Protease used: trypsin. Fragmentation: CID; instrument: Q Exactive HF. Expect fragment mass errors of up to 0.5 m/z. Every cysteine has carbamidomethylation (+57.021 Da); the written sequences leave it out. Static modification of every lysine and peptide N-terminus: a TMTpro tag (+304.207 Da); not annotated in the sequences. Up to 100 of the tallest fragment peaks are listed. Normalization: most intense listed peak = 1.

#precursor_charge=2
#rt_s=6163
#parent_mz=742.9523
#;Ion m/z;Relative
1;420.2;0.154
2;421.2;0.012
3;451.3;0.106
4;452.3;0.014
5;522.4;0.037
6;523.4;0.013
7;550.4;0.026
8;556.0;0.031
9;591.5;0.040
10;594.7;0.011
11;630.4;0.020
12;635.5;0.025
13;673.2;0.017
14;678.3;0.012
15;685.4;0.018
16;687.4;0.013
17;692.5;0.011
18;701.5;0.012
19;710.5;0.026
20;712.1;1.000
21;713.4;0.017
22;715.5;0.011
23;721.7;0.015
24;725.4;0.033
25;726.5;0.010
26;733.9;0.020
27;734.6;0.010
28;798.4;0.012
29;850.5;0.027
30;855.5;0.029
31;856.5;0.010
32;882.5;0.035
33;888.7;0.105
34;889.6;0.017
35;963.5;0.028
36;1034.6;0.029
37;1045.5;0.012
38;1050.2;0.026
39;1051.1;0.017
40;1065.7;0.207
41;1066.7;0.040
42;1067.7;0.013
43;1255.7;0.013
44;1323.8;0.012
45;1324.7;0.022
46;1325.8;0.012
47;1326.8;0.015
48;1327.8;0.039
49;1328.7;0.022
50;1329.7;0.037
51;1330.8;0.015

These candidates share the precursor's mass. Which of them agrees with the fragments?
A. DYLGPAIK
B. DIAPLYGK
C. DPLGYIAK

The answer is C.

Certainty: 99%
Explained peaks:
m/z 420.2: b1
m/z 421.2: b1 13C
m/z 451.3: y1
m/z 452.3: y1 13C
m/z 522.4: y2
m/z 523.4: y2 13C
m/z 630.4: b3
m/z 635.5: y3
m/z 687.4: b4
m/z 850.5: b5
m/z 855.5: y5
m/z 856.5: y5 13C
m/z 963.5: b6
m/z 1034.6: b7
m/z 1065.7: y7
m/z 1066.7: y7 13C